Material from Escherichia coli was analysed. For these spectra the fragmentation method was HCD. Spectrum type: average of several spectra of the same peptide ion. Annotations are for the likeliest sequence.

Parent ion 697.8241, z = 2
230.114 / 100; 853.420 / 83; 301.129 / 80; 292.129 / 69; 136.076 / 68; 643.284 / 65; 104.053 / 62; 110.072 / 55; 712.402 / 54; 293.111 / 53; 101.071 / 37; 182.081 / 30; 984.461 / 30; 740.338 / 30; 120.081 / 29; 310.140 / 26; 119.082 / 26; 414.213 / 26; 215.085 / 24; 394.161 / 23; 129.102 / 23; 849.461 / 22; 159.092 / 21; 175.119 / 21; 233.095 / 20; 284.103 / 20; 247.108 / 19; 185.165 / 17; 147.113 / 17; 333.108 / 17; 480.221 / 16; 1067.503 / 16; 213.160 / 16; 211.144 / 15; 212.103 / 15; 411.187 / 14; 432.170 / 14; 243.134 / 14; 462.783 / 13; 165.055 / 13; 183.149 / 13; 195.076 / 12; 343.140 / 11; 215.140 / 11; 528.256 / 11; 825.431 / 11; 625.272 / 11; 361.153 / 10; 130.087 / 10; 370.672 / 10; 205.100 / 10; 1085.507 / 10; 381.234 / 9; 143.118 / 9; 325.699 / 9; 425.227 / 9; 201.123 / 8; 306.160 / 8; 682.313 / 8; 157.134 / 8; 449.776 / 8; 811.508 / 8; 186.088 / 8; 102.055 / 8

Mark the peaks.
182.081,y_1 +Y
310.140,y_2 +Q
411.187,y_3 +T
301.129,b_2 +YH
414.213,b_3 +L
528.256,b_4 +N
643.284,b_5 +D
740.338,b_6 +P
370.672,b_6²⁺
853.420,b_7 +I
984.461,b_8 +M
1085.507,b_9 +T
292.129,y_2-H2O
293.111,y_2-NH3
394.161,y_3-NH3
625.272,b_5-H2O
1067.503,b_9-H2O
825.431,a_7
183.149,internal PI-CO
205.100,internal MT-CO
211.144,internal PI
212.103,internal TQ-H2O
215.085,internal MT-H2O
230.114,internal TQ
233.095,internal MT
343.140,internal MTQ-H2O
361.153,internal MTQ
480.221,internal HLND
101.071,imm. Q
104.053,imm. M
110.072,imm. H
136.076,imm. Y

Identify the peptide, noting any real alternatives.
YHLNDPIMTQY, almost certain

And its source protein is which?
Oligopeptide transport system permease protein OppB (oppB, P0AFH2), residues 53 to 63.

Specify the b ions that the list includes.
b2, b3, b4, b5, b6, b7, b8 and b9.

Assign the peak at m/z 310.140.
Assignment for m/z 310.140: y_2, i.e. the last 2 residues (QY), charge 1+.

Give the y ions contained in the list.
y1, y2 and y3.